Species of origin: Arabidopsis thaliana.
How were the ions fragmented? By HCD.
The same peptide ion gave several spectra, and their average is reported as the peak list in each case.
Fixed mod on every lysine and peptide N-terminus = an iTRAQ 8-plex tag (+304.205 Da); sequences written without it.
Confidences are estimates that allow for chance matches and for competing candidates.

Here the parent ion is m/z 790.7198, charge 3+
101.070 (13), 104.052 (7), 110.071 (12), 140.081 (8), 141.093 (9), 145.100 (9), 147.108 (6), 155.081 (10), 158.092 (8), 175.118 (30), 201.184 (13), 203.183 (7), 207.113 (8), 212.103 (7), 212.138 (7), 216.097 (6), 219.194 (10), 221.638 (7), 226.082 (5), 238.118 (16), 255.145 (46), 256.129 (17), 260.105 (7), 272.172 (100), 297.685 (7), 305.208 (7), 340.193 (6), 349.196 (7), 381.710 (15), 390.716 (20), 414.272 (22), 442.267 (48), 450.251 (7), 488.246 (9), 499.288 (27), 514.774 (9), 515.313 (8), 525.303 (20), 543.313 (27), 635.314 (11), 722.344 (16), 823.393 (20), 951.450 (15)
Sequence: HTPGTFTNQMQTSFSEPR - near certain, 99%
Mods: only the fixed ones; Monoisotopic mass: 2369.1377 Da; Share of listed intensity explained: 77%; Backbone bonds with an ion: 10 of 17; Residues the ladder does not order: P3-G4, T5-M10, S15-E16
Fragment annotation: 175.118 y1, 272.172 y2, 488.246 y4, 635.314 y5, 722.344 y6, 823.393 y7, 951.450 y8, 442.267 b1, 221.638 b1++, 543.313 b2, 349.196 b4++, 158.092 y1-NH3, 255.145 y2-NH3, 525.303 b2-H2O, 340.193 b4-H2O++, 390.716 b5-H2O++, 514.774 b7-H2O++, 414.272 a1, 155.081 internal PG, 216.097 internal TN, 238.118 internal TPG-H2O, 256.129 internal TPG, 260.105 internal QM, 101.070 imm. Q, 104.052 imm. M, 110.071 imm. H, 305.208 tag ion